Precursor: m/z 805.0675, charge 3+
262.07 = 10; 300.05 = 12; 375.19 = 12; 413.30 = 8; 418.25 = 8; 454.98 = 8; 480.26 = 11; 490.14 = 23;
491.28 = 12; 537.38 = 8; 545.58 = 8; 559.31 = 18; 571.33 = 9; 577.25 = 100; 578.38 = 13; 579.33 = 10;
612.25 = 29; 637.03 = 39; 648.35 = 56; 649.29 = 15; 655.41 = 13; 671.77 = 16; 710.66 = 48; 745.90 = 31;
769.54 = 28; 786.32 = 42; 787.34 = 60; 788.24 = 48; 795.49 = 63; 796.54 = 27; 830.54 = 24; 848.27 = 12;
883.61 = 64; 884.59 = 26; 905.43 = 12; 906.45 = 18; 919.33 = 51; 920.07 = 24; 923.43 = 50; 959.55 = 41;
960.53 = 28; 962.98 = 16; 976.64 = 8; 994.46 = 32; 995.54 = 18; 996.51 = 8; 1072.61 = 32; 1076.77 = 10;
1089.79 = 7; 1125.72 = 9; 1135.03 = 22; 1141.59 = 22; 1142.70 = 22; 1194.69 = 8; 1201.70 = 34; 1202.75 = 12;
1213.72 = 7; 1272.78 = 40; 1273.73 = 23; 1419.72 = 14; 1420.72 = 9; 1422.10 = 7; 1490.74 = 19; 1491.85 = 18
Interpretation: (cam)-LELAQFAELEAFAQFASDLDK
Match probability: 60%
Next best: LE(cam)LAQFAELEAFAQFASDLDK (confidence 15%)
Peak annotations for the first candidate:
- 262.07: y2
- 300.05: b2
- 375.19: y3
- 413.30: b3
- 490.14: y4
- 559.31: y5-H2O
- 571.33: y10^2+
- 577.25: y5
- 578.38: y5 13C
- 612.25: b5
- 637.03: b11^2+
- 648.35: y6
- 649.29: y6 13C
- 671.77: y12^2+
- 710.66: b12^2+
- 745.90: b13^2+
- 795.49: y7
- 796.54: y7 13C
- 830.54: b7
- 883.61: b15^2+
- 905.43: y8-H2O
- 906.45: y8-NH3
- 919.33: b16^2+
- 923.43: y8
- 959.55: b8
- 960.53: b8 13C
- 962.98: b17^2+
- 976.64: y9-H2O
- 994.46: y9
- 995.54: y9 13C
- 1072.61: b9
- 1076.77: b19^2+
- 1141.59: y10
- 1201.70: b10
- 1202.75: b10 13C
- 1272.78: b11
- 1273.73: b11 13C
- 1419.72: b12
- 1420.72: b12 13C
- 1490.74: b13
- 1491.85: b13 13C

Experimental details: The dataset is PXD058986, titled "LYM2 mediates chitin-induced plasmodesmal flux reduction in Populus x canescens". Species sampled: Populus tremula x Populus alba. Sample details: strain: INRA 717-1B4; material: leaf; extract: chitin bead affinity pull-down, SDS-PAGE gel slice in-gel tryptic digest. Peptides were generated by digestion with trypsin. The mass spectrometer was LTQ Orbitrap Velos. Fragments were measured at unit resolution, so match them within 0.5 m/z.